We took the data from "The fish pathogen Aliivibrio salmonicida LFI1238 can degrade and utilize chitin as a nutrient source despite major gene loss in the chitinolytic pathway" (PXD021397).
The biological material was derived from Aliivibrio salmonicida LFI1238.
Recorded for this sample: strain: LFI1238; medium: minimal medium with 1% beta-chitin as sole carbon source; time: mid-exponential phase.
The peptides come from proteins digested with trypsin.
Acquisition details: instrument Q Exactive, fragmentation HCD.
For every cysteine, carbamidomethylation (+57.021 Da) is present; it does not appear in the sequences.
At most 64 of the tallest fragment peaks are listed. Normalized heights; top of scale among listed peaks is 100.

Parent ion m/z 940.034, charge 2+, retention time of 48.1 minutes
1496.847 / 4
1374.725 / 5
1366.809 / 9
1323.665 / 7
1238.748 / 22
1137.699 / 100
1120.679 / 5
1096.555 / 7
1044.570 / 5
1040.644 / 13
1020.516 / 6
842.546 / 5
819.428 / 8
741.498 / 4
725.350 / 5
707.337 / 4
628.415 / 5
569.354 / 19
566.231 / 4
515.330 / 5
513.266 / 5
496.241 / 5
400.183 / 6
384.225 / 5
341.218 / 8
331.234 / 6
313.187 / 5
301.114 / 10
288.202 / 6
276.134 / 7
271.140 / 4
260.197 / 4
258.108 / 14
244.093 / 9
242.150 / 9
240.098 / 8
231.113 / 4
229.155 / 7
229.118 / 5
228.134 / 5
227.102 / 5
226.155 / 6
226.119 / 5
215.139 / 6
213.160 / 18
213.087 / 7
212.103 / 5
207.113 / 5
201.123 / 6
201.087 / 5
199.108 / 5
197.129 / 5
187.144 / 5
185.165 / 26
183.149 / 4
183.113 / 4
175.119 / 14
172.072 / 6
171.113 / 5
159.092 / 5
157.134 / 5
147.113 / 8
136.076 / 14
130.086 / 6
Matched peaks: {"171.113": "internal-TP-CO", "172.072": "internal-GN", "175.119": "y1", "185.165": "a2", "187.144": "internal-TL-CO", "197.129": "internal-TL-H2O", "199.108": "internal-TP", "213.160": "b2", "215.139": "internal-TL", "228.134": "internal-IN", "240.098": "internal-EQ-H2O", "244.093": "internal-NE", "258.108": "internal-EQ", "271.140": "internal-VGN", "288.202": "y2", "301.114": "internal-GNE", "341.218": "internal-LIN", "384.225": "b4", "400.183": "internal-VGNE", "496.241": "b5-NH3", "513.266": "b5", "515.330": "y4", "569.354": "y10^2+", "628.415": "y5", "725.350": "b7-NH3", "741.498": "y6", "842.546": "y7", "1040.644": "y9", "1120.679": "y10-NH3", "1137.699": "y10", "1238.748": "y11", "1366.809": "y12"}
ID: IVGNEQTPPTTLINILR (confidence 99%)
Chemical formula: C83H143N23O26
Backbone bonds with an ion: 12 of 16
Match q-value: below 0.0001
Neutral mass: 1878.053 Da
Stretches of unproven order: I1-V2, G3-N4, P9-T10, N14-I15